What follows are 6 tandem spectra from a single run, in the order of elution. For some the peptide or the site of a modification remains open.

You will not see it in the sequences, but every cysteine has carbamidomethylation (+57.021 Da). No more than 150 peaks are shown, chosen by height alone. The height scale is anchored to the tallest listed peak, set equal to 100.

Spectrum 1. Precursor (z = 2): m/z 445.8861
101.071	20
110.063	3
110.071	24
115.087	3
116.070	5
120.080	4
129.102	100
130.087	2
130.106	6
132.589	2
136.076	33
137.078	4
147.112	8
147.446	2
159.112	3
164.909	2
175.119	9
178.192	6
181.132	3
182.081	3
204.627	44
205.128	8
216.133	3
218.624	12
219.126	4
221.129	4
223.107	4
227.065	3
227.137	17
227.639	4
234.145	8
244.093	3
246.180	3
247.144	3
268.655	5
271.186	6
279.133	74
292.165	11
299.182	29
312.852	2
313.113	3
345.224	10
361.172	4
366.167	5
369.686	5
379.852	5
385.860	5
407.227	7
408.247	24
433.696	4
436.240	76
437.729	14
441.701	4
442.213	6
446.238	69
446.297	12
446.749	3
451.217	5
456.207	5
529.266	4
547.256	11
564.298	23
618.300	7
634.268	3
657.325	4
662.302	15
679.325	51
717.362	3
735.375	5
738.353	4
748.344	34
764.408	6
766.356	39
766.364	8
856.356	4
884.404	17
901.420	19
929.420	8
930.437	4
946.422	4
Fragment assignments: -
Matches: unidentified
Measured neutral mass: 889.758 Da

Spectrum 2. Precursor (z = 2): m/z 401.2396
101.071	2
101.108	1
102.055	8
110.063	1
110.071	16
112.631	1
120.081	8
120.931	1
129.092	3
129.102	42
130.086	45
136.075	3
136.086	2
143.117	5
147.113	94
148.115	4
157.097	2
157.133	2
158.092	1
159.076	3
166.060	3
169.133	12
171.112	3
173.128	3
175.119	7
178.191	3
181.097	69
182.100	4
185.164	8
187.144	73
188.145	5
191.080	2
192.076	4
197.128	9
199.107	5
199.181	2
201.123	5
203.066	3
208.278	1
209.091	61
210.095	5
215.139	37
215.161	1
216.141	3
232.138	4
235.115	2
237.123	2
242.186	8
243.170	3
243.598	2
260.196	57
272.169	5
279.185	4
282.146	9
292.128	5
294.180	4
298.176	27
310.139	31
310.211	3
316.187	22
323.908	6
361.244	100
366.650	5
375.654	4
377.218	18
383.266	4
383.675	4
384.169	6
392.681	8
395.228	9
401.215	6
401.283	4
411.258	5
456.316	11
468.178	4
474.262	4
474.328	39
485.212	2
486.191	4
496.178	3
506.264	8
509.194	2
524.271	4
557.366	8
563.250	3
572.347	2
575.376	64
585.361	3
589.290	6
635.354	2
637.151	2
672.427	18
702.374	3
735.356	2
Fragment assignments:
147.113	y1 +K
260.196	y2 +L
361.244	y3 +T
474.328	y4 +L
575.376	y5 +T
672.427	y6 +P
129.102	y1-18
130.086	y1-17
242.186	y2-18
243.170	y2-17
456.316	y4-18
557.366	y5-18
279.185	y5-18^2+
209.091	b2-18
310.139	b3-18
524.271	b5-18
102.055	a1
199.107	a2
187.144	internal TL-28
197.128	internal TL-18
215.139	internal TL
298.176	internal TLT-18
316.187	internal TLT
101.108	immonium K
148.115	y1 M+1
188.145	internal TL-28 M+1
210.095	b2-18 M+1
216.141	internal TL M+1
Matches:
1. EPTLTLK [0.85]
2. EPTLTIK [0.15]
Mass alone cannot separate the I and L versions.
Calculated monoisotopic mass: 800.4644 Da
Measured neutral mass: 800.465 Da

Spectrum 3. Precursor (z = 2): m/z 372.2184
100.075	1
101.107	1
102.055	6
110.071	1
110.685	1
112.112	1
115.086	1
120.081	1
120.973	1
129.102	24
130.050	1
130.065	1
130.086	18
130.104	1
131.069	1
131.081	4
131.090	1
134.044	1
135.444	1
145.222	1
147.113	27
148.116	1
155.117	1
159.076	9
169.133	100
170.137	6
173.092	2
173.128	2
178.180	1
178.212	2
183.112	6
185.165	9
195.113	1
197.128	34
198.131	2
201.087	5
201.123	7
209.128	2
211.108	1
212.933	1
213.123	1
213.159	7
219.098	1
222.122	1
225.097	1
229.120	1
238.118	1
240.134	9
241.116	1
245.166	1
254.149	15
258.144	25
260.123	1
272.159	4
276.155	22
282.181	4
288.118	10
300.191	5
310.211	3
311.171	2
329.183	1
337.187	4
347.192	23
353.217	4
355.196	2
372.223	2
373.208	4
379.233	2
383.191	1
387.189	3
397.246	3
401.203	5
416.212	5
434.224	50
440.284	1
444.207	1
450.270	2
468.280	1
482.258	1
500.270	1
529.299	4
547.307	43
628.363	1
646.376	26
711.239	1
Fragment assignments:
147.113	y1 +K
276.155	y2 +E
347.192	y3 +A
547.307	y5 +VT
646.376	y6 +V
197.128	b2 +PV
397.246	b4 +VT
468.280	b5 +A
129.102	y1-18
130.086	y1-17
258.144	y2-18
329.183	y3-18
529.299	y5-18
628.363	y6-18
379.233	b4-18
450.270	b5-18
169.133	a2
440.284	a5
173.092	internal TA
173.128	internal VT-28
183.112	internal VT-18
201.087	internal AE
201.123	internal VT
254.149	internal VTA-18
272.159	internal VTA
282.181	internal VVT-18
300.191	internal VVT
401.203	internal VTAE
101.107	immonium K
102.055	immonium E
148.116	y1 M+1
170.137	a2 M+1
198.131	b2 M+1
Matches:
1. PVVTAEK [0.55]
Measured neutral mass: 742.422 Da

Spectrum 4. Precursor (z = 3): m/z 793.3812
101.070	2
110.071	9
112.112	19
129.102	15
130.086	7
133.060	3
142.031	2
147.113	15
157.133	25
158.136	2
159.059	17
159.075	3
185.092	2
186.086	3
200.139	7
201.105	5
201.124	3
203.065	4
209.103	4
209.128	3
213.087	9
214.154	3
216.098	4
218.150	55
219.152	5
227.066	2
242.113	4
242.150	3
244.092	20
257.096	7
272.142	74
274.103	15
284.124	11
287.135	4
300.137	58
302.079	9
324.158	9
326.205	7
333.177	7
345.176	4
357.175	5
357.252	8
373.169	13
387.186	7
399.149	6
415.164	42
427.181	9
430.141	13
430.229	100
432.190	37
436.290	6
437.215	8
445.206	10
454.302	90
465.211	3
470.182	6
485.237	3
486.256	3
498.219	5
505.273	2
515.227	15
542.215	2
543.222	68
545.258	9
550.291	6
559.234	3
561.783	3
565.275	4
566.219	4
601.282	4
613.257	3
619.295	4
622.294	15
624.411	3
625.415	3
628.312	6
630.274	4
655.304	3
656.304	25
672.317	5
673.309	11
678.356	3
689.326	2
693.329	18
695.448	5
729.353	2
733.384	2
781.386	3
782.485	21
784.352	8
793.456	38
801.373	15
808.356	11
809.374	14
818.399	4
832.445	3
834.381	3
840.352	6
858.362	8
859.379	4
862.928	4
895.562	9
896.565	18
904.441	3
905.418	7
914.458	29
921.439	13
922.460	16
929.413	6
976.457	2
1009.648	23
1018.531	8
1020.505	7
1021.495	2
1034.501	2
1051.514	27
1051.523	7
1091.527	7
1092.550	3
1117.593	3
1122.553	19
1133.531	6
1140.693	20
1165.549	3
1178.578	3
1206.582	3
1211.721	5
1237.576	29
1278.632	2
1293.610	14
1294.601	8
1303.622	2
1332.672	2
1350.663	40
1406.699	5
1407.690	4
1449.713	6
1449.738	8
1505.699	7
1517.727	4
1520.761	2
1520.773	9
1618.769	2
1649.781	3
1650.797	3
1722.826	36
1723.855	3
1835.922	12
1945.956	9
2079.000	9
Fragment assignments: -
Matches: unidentified
Measured neutral mass: 2377.122 Da

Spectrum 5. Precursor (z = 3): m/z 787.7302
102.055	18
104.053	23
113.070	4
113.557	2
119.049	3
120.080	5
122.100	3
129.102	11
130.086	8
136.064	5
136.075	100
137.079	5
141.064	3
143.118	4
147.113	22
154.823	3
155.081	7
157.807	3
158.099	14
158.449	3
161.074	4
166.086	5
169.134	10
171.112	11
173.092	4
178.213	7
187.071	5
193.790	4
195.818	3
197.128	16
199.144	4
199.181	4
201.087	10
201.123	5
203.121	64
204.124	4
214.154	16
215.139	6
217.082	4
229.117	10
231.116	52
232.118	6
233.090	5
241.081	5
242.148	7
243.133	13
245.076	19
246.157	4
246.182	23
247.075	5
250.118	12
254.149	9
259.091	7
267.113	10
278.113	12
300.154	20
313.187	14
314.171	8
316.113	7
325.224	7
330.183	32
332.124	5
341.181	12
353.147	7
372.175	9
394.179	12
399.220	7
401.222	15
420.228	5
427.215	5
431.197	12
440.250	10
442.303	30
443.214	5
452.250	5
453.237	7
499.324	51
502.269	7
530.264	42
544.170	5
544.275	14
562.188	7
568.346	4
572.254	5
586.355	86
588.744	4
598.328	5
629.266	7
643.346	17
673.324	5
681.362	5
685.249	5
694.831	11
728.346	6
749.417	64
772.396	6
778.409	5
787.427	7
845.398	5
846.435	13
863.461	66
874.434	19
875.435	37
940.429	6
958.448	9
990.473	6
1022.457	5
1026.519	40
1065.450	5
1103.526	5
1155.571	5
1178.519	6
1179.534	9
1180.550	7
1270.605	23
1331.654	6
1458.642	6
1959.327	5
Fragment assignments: -
Matches: no confident match
Measured neutral mass: 2360.169 Da

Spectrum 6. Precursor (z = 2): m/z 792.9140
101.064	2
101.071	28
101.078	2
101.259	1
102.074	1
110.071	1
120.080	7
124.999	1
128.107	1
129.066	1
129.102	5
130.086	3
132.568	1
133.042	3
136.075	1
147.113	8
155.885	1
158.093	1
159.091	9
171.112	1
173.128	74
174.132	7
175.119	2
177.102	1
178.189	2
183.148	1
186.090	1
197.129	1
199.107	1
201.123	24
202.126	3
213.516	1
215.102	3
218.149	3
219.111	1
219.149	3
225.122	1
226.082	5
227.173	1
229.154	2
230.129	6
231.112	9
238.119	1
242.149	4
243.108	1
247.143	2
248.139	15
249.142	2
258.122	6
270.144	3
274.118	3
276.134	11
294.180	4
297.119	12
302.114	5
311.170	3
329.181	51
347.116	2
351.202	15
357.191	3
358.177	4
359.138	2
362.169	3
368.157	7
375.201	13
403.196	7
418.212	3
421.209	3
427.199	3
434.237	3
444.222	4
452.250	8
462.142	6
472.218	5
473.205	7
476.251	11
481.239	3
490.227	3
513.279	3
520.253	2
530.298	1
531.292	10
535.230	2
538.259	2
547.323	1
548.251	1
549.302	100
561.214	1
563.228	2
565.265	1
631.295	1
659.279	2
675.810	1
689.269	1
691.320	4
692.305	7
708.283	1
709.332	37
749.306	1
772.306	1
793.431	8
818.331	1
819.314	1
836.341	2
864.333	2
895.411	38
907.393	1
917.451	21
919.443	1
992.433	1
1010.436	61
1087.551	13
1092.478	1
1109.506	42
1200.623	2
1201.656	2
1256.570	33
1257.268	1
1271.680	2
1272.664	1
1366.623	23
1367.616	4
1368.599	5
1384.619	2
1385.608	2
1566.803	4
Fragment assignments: -
Matches: not identified
Measured neutral mass: 1583.813 Da

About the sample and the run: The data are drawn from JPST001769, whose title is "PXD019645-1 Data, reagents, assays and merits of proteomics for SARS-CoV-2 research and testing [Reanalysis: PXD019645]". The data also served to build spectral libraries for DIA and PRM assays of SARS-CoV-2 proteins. Digestion protease: trypsin. Data acquired on Orbitrap Fusion Lumos.